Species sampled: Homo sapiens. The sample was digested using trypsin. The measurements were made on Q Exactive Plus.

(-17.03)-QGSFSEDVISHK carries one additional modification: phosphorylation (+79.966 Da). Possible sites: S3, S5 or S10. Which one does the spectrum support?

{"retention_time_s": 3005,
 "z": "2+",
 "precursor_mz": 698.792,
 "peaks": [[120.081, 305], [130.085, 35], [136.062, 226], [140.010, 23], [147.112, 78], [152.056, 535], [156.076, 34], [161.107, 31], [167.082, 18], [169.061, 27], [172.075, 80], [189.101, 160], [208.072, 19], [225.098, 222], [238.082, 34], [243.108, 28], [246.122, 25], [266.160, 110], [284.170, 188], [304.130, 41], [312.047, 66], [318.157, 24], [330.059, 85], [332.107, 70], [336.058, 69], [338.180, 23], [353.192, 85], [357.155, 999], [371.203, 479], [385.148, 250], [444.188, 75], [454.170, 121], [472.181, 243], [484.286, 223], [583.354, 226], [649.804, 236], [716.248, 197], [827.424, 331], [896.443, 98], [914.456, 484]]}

The evidence from b3 at 336.058 and y8 at 914.456 fits S3 and not S5. What is seen for y3 at 371.203, y7 at 827.424 and y8 at 914.456 fits S3 and does not fit S10. It sits on S3: (-17.03)-QGS(+79.97)FSEDVISHK.

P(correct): 99%
Interpreted peaks:
147.112: y1
284.170: y2
371.203: y3
484.286: y4
583.354: y5
827.424: y7
914.456: y8
169.061: b2
336.058: b3
130.085: y1-NH3
266.160: y2-H2O
353.192: y3-H2O
896.443: y8-H2O
238.082: b3-H3PO4
385.148: b4-H3PO4
472.181: b5-H3PO4
716.248: b7-H3PO4
649.804: prec-H3PO4(2+)
225.098: int. SH
332.107: int. SED
338.180: int. ISH
120.081: imm(F)